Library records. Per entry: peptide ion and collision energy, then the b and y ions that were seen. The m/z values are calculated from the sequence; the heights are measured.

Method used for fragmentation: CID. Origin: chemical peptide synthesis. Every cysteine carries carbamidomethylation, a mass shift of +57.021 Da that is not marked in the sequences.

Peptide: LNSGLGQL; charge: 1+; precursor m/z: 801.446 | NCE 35
260.160,0.034 y2
315.166,0.023 b3
317.182,0.057 y3
372.188,0.080 b4
430.266,0.115 y4
485.272,0.322 b5
487.287,0.218 y5
542.293,0.184 b6
574.320,1.000 y6
670.352,0.851 b7
688.362,0.149 y7

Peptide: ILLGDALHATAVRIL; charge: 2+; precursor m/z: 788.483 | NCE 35
227.175,0.020 b2
340.259,0.020 b3
397.281,0.010 b4
401.287,0.160 y3
440.772,0.080 y8++
497.314,0.020 y9++
500.355,0.130 y4
512.308,0.040 b5
532.832,0.050 y10++
538.809,0.060 b11++
571.393,0.230 y5
583.345,0.170 b6
590.346,0.050 y11++
618.857,0.260 y12++
666.393,0.730 b13++
672.440,0.440 y6
675.399,1.000 y13++
696.429,0.090 b7
722.935,0.450 b14++
731.941,0.210 y14++
743.477,0.750 y7
833.488,0.290 b8
880.536,0.990 y8
904.525,0.250 b9
993.620,0.310 y9
1005.573,0.120 b10
1064.657,0.250 y10
1076.610,0.090 b11
1175.678,0.180 b12
1179.684,0.090 y11
1236.706,0.260 y12
1331.779,0.020 b13
1349.790,0.150 y13

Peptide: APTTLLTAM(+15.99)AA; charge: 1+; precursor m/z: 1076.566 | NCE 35
484.277,0.080 b5
593.296,0.060 y6
597.361,0.180 b6
698.408,0.110 b7
706.380,0.060 y7
769.445,0.260 b8
807.428,0.020 y8
916.481,0.520 b9
987.518,1.000 b10
1005.529,0.030 y10

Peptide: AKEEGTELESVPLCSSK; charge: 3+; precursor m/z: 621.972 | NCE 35
200.139,0.010 b2
346.176,0.200 y6++
395.710,0.020 y7++
429.714,0.010 b8++
481.208,0.020 y4
494.235,0.050 b9++
503.747,0.010 y9++
515.246,0.010 b5
537.751,0.050 b10++
560.289,0.020 y10++
587.285,0.700 b11++
594.292,0.050 y5
691.344,1.000 y6
692.354,0.400 b13++
745.336,0.020 b7
772.369,0.020 b14++
790.413,0.030 y7
815.885,0.010 b15++
832.888,0.030 y15++
858.420,0.020 b8
859.401,0.020 b16++
877.445,0.050 y8
987.463,0.020 b9
1074.495,0.020 b10
1173.563,0.060 b11

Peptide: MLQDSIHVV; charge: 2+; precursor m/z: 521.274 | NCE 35
217.155,0.540 y2
245.132,0.360 b2
354.214,0.190 y3
373.190,0.180 b3
399.211,0.320 y7++
413.200,0.120 b7++
455.753,0.160 y8++
462.734,0.510 b8++
467.298,0.110 y4
488.217,0.120 b4
554.330,0.160 y5
575.249,0.050 b5
669.357,0.550 y6
688.333,0.060 b6
797.415,1.000 y7
825.392,0.110 b7
910.499,0.110 y8
924.461,0.030 b8

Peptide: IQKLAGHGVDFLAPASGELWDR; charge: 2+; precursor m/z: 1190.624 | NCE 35
476.225,0.051 y3
483.329,0.051 b4
554.366,0.038 b5
583.819,0.026 b11++
589.309,0.115 y4
611.388,0.026 b6
640.362,0.038 b12++
675.880,0.026 b13++
681.346,0.013 y12++
718.352,0.064 y5
738.859,0.026 y13++
748.446,0.167 b7
759.925,0.038 b15++
775.373,0.103 y6
788.394,0.051 y14++
803.441,0.038 b16++
805.468,0.026 b8
831.952,0.051 b17++
862.405,0.128 y7
885.434,0.026 y16++
896.473,0.038 b18++
904.536,0.167 b9
913.945,0.038 y17++
933.442,0.038 y8
949.463,0.013 y18++
953.015,0.013 b19++
1006.005,0.090 y19++
1019.563,0.564 b10
1030.495,1.000 y9
1046.055,0.077 b20++
1070.053,0.282 y20++
1101.532,0.487 y10
1103.568,0.077 b21++
1134.082,0.115 y21++
1166.632,0.192 b11
1214.616,0.205 y11
1279.716,0.449 b12
1350.753,0.692 b13
1361.685,0.846 y12
1447.806,0.013 b14
1476.712,0.359 y13
1518.843,0.077 b15
1575.780,0.064 y14
1605.875,0.026 b16
1632.802,0.654 y15
1769.861,0.218 y16
1791.939,0.103 b18
1826.882,0.321 y17
1897.919,0.179 y18
1905.023,0.038 b19

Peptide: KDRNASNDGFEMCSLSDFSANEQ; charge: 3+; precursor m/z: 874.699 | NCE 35
276.119,0.010 y2
390.162,0.040 y3
393.696,0.020 b7++
451.210,0.060 b8++
461.199,0.040 y4
479.720,0.030 b9++
514.273,0.010 b4
548.231,0.040 y5
553.255,0.120 b10++
585.310,0.020 b5
617.776,0.180 b11++
672.342,0.020 b6
683.296,0.270 b12++
695.299,0.050 y6
763.312,0.220 b13++
786.385,0.030 b7
806.828,0.080 b14++
810.326,0.100 y7
863.370,0.440 b15++
897.358,0.050 y8
901.412,0.030 b8
906.886,0.090 b16++
958.434,0.020 b9
964.399,0.210 b17++
1010.443,0.030 y9
1037.933,0.240 b18++
1081.449,0.230 b19++
1097.475,0.070 y10
1105.502,0.040 b10
1116.968,0.250 b20++
1173.989,0.440 b21++
1189.984,0.040 y21++
1238.511,1.000 b22++
1247.498,0.060 y22++
1257.505,0.060 y11
1388.546,0.040 y12
1517.588,0.040 y13